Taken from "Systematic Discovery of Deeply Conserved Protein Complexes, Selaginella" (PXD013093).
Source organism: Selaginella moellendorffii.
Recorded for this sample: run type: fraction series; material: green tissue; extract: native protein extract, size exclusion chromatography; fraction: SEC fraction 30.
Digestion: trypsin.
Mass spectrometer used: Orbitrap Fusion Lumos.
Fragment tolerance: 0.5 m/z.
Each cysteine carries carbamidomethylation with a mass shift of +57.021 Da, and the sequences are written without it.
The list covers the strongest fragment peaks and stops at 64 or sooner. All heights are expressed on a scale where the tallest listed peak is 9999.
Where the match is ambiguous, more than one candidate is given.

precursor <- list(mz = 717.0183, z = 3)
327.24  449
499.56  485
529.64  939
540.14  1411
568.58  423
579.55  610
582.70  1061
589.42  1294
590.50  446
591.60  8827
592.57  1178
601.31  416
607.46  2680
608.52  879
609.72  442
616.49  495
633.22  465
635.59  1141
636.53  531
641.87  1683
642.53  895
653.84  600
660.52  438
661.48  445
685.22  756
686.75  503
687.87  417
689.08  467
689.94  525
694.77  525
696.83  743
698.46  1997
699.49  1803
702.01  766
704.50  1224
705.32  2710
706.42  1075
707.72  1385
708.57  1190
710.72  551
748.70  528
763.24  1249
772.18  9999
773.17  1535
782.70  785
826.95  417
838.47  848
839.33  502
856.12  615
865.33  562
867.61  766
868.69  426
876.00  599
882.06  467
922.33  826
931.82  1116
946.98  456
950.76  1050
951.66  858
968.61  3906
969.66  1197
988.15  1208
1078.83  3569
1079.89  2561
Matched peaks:
589.42  b5-18
590.50  b5-18+i
591.60  y10(2+)
607.46  b5
608.52  b5+i
635.59  y5
636.53  y5+i
641.87  y11(2+)
704.50  b6
763.24  y13-18(2+)
772.18  y13(2+)
782.70  y6
865.33  y14(2+)
867.61  b7
868.69  b7+i
931.82  b16(2+)
968.61  b8
969.66  b8+i
988.15  b17(2+)
Peptide: LGSYWPYTPSSQM(ox)LYALR
Assignment confidence: 90%
PTMs: oxidation on M13; Chemical formula: C100H145N23O28S; Monoisotopic mass: 2148.0350 Da; Explained intensity: 49%; Cleavages seen: 9 of 17; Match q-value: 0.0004; Protein match: alanine--glyoxylate transaminase (SELMODRAFT_448066, D8T4K3); Residues: 243-260; Protein's organism: Selaginella moellendorffii; Measured neutral mass: 2148.033 Da